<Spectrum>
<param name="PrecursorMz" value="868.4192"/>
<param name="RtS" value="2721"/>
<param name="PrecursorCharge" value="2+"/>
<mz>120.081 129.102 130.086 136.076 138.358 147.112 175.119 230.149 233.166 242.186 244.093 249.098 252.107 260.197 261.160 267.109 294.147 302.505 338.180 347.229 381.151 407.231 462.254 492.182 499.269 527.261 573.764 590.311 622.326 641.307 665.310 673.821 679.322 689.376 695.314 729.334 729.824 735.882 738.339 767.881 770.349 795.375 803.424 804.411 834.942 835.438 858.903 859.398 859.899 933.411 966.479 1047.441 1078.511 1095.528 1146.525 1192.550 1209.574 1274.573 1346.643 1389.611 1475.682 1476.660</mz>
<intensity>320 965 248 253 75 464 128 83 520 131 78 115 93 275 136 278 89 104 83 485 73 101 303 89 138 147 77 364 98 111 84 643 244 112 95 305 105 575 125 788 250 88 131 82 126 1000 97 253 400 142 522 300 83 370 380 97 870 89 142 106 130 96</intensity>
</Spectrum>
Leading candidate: FLEHNEYNVQDSLK (prob. 0.99)
Modifications: none; Formula: C77H114N20O26; Share of listed intensity explained: 75%; Cleavages seen: 12 of 13; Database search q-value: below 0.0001; Protein match: Motile sperm domain-containing protein 2 (A0A7M6UF45); Protein's organism: Nasonia vitripennis; Stretches of unproven order: F1-L2
Assignments: Imm-F (120.081); y1-H2O (129.102); y1-NH3 (130.086); Imm-Y (136.076); y1 (147.112); a2 (233.166); y2-H2O (242.186); NE internal (244.093); EH-H2O internal (249.098); HN internal (252.107); y2 (260.197); b2 (261.160); EH internal (267.109); y3 (347.229); EHN internal (381.151); y4 (462.254); a4 (499.269); b4 (527.261); b9 2+ (573.764); y5 (590.311); b5 (641.307); y11-NH3 2+ (665.310); y11 2+ (673.821); y6 (689.376); b11 2+ (695.314); y12-H2O 2+ (729.334); b12-H2O 2+ (729.824); y12 2+ (738.339); b6 (770.349); b13 2+ (795.375); y7 (803.424); precursor-H2O 2+ (859.398); precursor-NH3 2+ (859.899); b7 (933.411); y8 (966.479); b8 (1047.441); y9-NH3 (1078.511); y9 (1095.528); b9 (1146.525); y10-NH3 (1192.550); y10 (1209.574); b10 (1274.573); y11 (1346.643); b11 (1389.611); y12 (1475.682); b12 (1476.660)

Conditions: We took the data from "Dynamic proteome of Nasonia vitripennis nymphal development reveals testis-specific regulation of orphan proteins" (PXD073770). Derived from Nasonia vitripennis. Proteolytic enzyme: trypsin. Note that the instrument was Q Exactive HF.